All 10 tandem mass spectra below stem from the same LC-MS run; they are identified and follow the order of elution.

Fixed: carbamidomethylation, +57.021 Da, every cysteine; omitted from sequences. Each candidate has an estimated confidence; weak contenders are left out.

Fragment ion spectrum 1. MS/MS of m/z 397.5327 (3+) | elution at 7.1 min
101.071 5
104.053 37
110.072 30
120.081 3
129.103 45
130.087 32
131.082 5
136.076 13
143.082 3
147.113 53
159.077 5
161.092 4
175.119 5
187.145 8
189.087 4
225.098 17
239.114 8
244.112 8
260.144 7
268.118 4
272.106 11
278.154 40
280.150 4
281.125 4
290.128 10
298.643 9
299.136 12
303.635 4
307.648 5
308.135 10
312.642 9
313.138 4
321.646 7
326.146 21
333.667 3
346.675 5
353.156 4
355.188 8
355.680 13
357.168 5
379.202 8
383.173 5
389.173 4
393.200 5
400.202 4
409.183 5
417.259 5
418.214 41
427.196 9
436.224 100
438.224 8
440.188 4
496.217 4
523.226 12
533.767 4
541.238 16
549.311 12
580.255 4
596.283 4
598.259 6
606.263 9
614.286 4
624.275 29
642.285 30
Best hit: TSHTNTIGTMK
Chance of being right: 0.99
Could also be: none close
Elemental formula: C48H83N15O18S
Theoretical neutral mass: 1189.5761 Da
Mass error: +0.1 ppm
Share of listed intensity explained: 74%
Cleavages seen: 9 of 10
Peak identities: imm. M 104.053, imm. H 110.072, y1-H2O 129.103, y1-NH3 130.087, int(GT-CO) 131.082, y1 147.113, int(GT) 159.077, a2 161.092, b2 189.087, int(SH) 225.098, int(HT) 239.114, y2-H2O 260.144, y2 278.154, b3-H2O 308.135, b6-H2O++ 312.642, b6++ 321.646, b3 326.146, int(HTN) 353.156, y3 379.202, b4-H2O 409.183, y4-H2O 418.214, b4 427.196, y4 436.224, int(SHTN) 440.188, b5-H2O 523.226, b5 541.238, y5 549.311, b6-H2O 624.275, b6 642.285

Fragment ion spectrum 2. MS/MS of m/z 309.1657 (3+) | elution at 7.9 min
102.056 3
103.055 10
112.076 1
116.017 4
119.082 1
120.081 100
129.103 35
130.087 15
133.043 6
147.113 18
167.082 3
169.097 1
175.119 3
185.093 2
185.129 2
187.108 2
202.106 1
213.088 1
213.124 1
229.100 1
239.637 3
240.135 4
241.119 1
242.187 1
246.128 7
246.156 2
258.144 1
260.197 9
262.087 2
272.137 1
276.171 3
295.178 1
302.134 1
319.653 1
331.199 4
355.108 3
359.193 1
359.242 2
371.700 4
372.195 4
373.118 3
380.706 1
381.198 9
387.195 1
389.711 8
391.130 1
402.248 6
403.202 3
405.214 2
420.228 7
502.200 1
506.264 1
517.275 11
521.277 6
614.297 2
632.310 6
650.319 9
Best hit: FKETCIK
Chance of being right: 0.99
Could also be: none close
Elemental formula: C41H68N10O12S
Theoretical neutral mass: 924.4739 Da
Mass error: +1.5 ppm
Share of listed intensity explained: 74%
Cleavages seen: 6 of 6
Peak identities: imm. E 102.056, imm. F 120.081, y1-H2O 129.103, y1-NH3 130.087, imm. C(cam) 133.043, y1 147.113, y3-NH3++ 202.106, int(KE-H2O) 240.135, y2-H2O 242.187, int(KE) 258.144, y2 260.197, int(TC) 262.087, b2 276.171, int(KET) 359.193, int(ETC-H2O) 373.118, y6-H2O++ 380.706, y6-NH3++ 381.198, y6++ 389.711, int(ETC) 391.130, y3-NH3 403.202, b3 405.214, y3 420.228, b4 506.264, y4 521.277, y5-H2O 632.310, y5 650.319

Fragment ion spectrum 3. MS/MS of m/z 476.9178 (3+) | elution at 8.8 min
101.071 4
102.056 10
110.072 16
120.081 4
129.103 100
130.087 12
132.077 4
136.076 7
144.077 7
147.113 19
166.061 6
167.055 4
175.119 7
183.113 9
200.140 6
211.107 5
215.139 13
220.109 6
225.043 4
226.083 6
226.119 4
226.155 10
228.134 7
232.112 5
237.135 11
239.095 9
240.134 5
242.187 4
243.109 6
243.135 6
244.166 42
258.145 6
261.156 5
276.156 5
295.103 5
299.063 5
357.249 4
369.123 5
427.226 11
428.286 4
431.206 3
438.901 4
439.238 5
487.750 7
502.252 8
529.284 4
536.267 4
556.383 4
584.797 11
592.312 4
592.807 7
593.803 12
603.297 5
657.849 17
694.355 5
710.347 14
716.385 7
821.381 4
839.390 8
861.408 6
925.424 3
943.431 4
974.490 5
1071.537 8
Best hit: LNQVLNDNKENK
Chance of being right: 0.90
Could also be: none close
Elemental formula: C59H101N19O22
Theoretical neutral mass: 1427.7369 Da
Mass error: -3.7 ppm
Share of listed intensity explained: 36%
Cleavages seen: 5 of 11
Peak identities: imm. Q 101.071, imm. E 102.056, y1-H2O 129.103, y1-NH3 130.087, y1 147.113, a2 200.140, b2-NH3 211.107, b2 228.134, y2 261.156, y7++ 431.206, y8++ 487.750, b10++ 584.797, y10-H2O++ 592.312, y7 861.408, y8 974.490

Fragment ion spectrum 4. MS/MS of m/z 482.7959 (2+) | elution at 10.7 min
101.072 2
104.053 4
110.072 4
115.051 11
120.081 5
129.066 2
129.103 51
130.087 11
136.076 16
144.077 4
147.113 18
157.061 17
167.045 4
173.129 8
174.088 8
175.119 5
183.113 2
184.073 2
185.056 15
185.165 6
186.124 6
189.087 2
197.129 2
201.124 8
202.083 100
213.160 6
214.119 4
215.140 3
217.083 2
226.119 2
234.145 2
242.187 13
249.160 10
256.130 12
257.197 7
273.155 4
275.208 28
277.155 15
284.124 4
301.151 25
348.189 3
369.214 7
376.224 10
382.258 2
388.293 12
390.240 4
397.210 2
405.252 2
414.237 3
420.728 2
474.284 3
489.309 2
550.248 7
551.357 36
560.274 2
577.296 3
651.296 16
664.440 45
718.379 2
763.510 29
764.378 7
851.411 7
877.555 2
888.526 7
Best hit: SNVLYIKK
Chance of being right: 0.99
Could also be: none close
Elemental formula: C45H77N11O12
Theoretical neutral mass: 963.5753 Da
Mass error: +2.0 ppm
Share of listed intensity explained: 76%
Cleavages seen: 7 of 7
Peak identities: y1-H2O 129.103, y1-NH3 130.087, imm. Y 136.076, y1 147.113, a2 174.088, b2-H2O 184.073, b2-NH3 185.056, int(VL-CO) 185.165, int(NV-CO) 186.124, b2 202.083, int(VL) 213.160, int(NV) 214.119, int(IK) 242.187, int(LY-CO) 249.160, y2-H2O 257.197, a3 273.155, y2 275.208, int(LY) 277.155, b3-NH3 284.124, b3 301.151, int(VLY) 376.224, y6++ 382.258, y3 388.293, int(LYI) 390.240, b4-NH3 397.210, int(YIK) 405.252, b4 414.237, prec-NH3++ 474.284, int(VLYI) 489.309, y4 551.357, b5-NH3 560.274, b5 577.296, y5 664.440, y6 763.510, y7 877.555

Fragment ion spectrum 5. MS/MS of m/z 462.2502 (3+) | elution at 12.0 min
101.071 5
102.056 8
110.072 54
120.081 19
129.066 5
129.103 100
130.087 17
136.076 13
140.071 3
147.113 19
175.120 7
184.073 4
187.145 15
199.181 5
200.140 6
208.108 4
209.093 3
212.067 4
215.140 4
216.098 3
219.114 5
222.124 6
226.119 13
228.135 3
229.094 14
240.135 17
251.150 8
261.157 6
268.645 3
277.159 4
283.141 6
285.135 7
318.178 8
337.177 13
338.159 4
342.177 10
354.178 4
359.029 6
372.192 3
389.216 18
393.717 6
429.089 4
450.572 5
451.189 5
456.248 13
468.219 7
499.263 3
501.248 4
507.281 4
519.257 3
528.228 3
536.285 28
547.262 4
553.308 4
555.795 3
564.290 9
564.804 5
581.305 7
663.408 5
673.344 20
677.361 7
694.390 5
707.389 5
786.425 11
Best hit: EKNNILHFAGNK
Chance of being right: 0.99
Could also be: none close
Elemental formula: C61H97N19O18
Theoretical neutral mass: 1383.7259 Da
Mass error: +2.1 ppm
Share of listed intensity explained: 74%
Cleavages seen: 8 of 11
Peak identities: int(AG-CO) 101.071, a1 102.056, imm. H 110.072, imm. F 120.081, int(AG) 129.066, y1-H2O 129.103, y1-NH3 130.087, y1 147.113, int(NI-CO) 200.140, int(FA) 219.114, int(NI) 228.135, int(NN) 229.094, b2-H2O 240.135, int(LH) 251.150, y2 261.157, y5++ 268.645, int(HF) 285.135, y3 318.178, y6++ 337.177, int(NNI) 342.177, b3-H2O 354.178, b3 372.192, y4 389.216, y7++ 393.717, prec-H2O+++ 456.248, b4-H2O 468.219, y9++ 507.281, y5-NH3 519.257, y5 536.285, y10-NH3++ 555.795, b5-H2O 581.305, y6 673.344, b6-H2O 694.390, y7 786.425

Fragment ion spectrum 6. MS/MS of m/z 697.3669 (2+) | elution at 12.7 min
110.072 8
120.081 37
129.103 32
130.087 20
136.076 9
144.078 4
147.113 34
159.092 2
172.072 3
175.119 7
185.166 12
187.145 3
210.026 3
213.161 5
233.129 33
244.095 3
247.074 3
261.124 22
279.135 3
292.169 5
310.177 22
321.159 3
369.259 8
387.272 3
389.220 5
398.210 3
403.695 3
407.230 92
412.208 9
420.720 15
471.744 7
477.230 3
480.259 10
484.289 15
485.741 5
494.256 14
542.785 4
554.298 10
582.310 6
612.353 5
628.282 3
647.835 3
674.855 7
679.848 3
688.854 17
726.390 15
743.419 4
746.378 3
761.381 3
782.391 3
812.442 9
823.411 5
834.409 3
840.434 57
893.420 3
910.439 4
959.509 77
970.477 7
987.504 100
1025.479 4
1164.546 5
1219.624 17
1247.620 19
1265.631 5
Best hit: VIRDQNNFPYK
Chance of being right: 0.99
Could also be: none close
Elemental formula: C63H96N18O18
Theoretical neutral mass: 1392.7150 Da
Mass error: +3.0 ppm
Share of listed intensity explained: 88%
Cleavages seen: 10 of 10
Peak identities: imm. F 120.081, y1-H2O 129.103, y1-NH3 130.087, imm. Y 136.076, y1 147.113, a2 185.166, b2 213.161, int(PY-CO) 233.129, int(DQ) 244.095, int(PY) 261.124, y2-H2O 292.169, y2 310.177, b3 369.259, y3-H2O 389.220, y3 407.230, b7-NH3++ 412.208, b7++ 420.720, b4 484.289, b8-NH3++ 485.741, b8++ 494.256, b9++ 542.785, y4 554.298, b5 612.353, y10++ 647.835, prec-NH3++ 688.854, b6 726.390, y6 782.391, a7 812.442, b7-NH3 823.411, b7 840.434, y7-NH3 893.420, y7 910.439, a8 959.509, b8-NH3 970.477, b8 987.504, y8 1025.479, y9-NH3 1164.546, a10 1219.624, b10 1247.620

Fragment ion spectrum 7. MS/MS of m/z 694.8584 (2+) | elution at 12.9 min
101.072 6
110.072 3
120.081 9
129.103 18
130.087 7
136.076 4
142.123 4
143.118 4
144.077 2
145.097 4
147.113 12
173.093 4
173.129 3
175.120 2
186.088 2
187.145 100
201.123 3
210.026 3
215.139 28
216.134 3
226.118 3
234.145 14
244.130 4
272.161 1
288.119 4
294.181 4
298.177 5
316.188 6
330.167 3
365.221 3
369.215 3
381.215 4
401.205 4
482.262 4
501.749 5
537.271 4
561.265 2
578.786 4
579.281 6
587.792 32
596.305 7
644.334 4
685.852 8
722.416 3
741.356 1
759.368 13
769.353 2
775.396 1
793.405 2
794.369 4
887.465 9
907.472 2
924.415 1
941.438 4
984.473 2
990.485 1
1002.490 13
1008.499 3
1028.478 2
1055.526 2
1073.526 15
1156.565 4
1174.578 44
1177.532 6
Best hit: TITADKYNTFSK
Chance of being right: 0.99
Could also be: none close
Elemental formula: C62H97N15O21
Theoretical neutral mass: 1387.6983 Da
Mass error: +2.8 ppm
Share of listed intensity explained: 85%
Cleavages seen: 11 of 11
Peak identities: imm. F 120.081, y1-H2O 129.103, y1-NH3 130.087, imm. Y 136.076, int(TA-CO) 145.097, y1 147.113, int(TA) 173.093, a2 187.145, b2 215.139, y2-H2O 216.134, y2 234.145, int(DK) 244.130, int(TAD) 288.119, b3-H2O 298.177, b3 316.188, b4-H2O 369.215, y3 381.215, int(ITAD) 401.205, y4 482.262, y8++ 501.749, y9++ 537.271, y10-H2O++ 578.786, y5-NH3 579.281, y10++ 587.792, y5 596.305, y11++ 644.334, prec-H2O++ 685.852, y6-H2O 741.356, y6 759.368, b7-H2O 775.396, b7 793.405, y7 887.465, y8-H2O 984.473, b9-H2O 990.485, y8 1002.490, b9 1008.499, y9-H2O 1055.526, y9 1073.526, y10-H2O 1156.565, y10 1174.578

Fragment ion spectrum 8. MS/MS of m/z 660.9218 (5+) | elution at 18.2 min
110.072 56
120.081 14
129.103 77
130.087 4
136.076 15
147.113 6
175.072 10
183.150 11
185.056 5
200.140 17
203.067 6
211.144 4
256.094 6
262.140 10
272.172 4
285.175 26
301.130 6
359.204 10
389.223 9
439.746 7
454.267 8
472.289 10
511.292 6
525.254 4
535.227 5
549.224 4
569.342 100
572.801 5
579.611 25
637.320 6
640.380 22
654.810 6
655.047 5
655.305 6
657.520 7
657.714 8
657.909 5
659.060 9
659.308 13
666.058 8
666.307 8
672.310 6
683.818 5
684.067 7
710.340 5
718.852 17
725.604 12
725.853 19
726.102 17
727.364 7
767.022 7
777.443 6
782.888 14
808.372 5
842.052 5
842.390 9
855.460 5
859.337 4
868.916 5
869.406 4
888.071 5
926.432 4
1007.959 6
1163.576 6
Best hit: DSAKPLDKFGNIYDYHYEHETHAPLSPR
Chance of being right: 0.99
Could also be: none close
Elemental formula: C149H214N40O46
Theoretical neutral mass: 3299.5636 Da
Mass error: +2.7 ppm
Share of listed intensity explained: 66%
Cleavages seen: 18 of 27
Peak identities: imm. H 110.072, imm. F 120.081, imm. Y 136.076, a2 175.072, int(PL-CO) 183.150, b2-H2O 185.056, int(AK) 200.140, b2 203.067, int(PL) 211.144, b3-H2O 256.094, y2 272.172, y5++ 285.175, int(YH) 301.130, y3 359.204, y7++ 389.223, y8++ 439.746, int(KPLD) 454.267, y4 472.289, y13+++ 525.254, y5 569.342, y10++ 572.801, y14+++ 579.611, y11++ 637.320, y6 640.380, prec-NH3^5 657.520, y16+++ 672.310, b7-NH3 710.340, y12++ 718.852, b7 727.364, y19+++ 767.022, y7 777.443, b14++ 782.888, b20+++ 808.372, b21+++ 842.052, b21+++ 13C 842.390, b8 855.460, y14++ 868.916, y15++ 926.432, y16++ 1007.959

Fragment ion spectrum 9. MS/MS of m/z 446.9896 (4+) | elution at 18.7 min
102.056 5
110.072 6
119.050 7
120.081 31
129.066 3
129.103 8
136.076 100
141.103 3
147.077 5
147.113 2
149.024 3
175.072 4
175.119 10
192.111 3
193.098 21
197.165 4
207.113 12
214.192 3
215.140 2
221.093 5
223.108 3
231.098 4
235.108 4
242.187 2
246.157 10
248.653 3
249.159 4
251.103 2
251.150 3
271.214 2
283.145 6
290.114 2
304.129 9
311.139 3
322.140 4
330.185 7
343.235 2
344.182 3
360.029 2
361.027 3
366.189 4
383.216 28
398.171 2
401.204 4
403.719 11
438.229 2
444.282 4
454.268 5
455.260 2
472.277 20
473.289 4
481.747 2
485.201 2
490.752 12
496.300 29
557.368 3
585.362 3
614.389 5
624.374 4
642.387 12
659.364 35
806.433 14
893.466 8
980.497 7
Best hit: KITELGYSSFYIHAR
Chance of being right: 0.99
Could also be: none close
Elemental formula: C83H125N21O23
Theoretical neutral mass: 1783.9257 Da
Mass error: +2.0 ppm
Share of listed intensity explained: 91%
Cleavages seen: 13 of 14
Peak identities: imm. E 102.056, imm. H 110.072, imm. F 120.081, imm. Y 136.076, int(SS-CO) 147.077, int(SS) 175.072, y1 175.119, y3++ 192.111, int(GY-CO) 193.098, int(SF-CO) 207.113, a2 214.192, int(IT) 215.140, int(GY) 221.093, int(YS-CO) 223.108, int(TE) 231.098, int(SF) 235.108, b2 242.187, y2 246.157, y4++ 248.653, int(YS) 251.103, int(IH) 251.150, int(FY-CO) 283.145, int(SSF-H2O) 304.129, int(FY) 311.139, int(SSF) 322.140, y5++ 330.185, b3 343.235, int(ITE) 344.182, y3-NH3 366.189, y3 383.216, int(SFY) 398.171, int(TELG) 401.204, y6++ 403.719, b8-NH3++ 438.229, a4 444.282, b4-H2O 454.268, b4 472.277, b9-NH3++ 481.747, int(YSSF) 485.201, y8++ 490.752, y4 496.300, a5 557.368, b5 585.362, a6 614.389, b6-H2O 624.374, b6 642.387, y5 659.364, y6 806.433, y7 893.466, y8 980.497

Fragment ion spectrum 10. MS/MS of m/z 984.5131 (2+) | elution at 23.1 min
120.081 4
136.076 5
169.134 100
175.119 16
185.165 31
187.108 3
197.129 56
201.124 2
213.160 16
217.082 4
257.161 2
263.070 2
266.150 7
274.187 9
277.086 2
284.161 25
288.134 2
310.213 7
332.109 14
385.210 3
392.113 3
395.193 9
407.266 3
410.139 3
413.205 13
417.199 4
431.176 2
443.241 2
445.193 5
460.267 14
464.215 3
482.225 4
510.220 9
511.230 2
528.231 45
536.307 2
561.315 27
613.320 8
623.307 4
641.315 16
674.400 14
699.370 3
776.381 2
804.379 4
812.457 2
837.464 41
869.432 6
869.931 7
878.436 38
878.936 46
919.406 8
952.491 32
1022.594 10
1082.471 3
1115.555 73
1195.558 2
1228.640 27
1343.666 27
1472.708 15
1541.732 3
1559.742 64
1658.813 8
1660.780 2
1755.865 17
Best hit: IVPVSEDIYDYITWVR
Chance of being right: 0.99
Could also be: none close
Elemental formula: C93H138N20O27
Theoretical neutral mass: 1967.0040 Da
Mass error: +3.9 ppm
Share of listed intensity explained: 89%
Cleavages seen: 14 of 15
Peak identities: imm. Y 136.076, int(VP-CO) 169.134, y1 175.119, a2 185.165, int(VS) 187.108, int(VP) 197.129, b2 213.160, int(SE) 217.082, y2-NH3 257.161, int(PVS-H2O) 266.150, y2 274.187, int(PVS) 284.161, int(TW) 288.134, b3 310.213, int(SED) 332.109, int(PVSE) 413.205, int(VSED) 431.176, y3-NH3 443.241, int(SEDI) 445.193, y3 460.267, int(PVSED) 528.231, y4 561.315, int(PVSEDI) 641.315, y5 674.400, y6 837.464, y14-H2O++ 869.432, y14-H2O++ 13C 869.931, y14++ 878.436, y14++ 13C 878.936, y7 952.491, y8 1115.555, y9 1228.640, y10 1343.666, y11 1472.708, y12-H2O 1541.732, y12 1559.742, y13 1658.813, y14 1755.865

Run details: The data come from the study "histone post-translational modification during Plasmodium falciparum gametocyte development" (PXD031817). Sampled organism(s): Plasmodium falciparum 3D7. Saponin-released gametocytes lysed in Triton buffer; histones acid-extracted (0.25 M HCl), TCA-precipitated, separated by SDS-PAGE, three gel slices digested with trypsin, chymotrypsin or elastase; NanoAcquity nanoLC coupled to Q Exactive Plus Orbitrap MS/MS. The peptides come from proteins digested with trypsin. The measurements were made on Q Exactive Plus.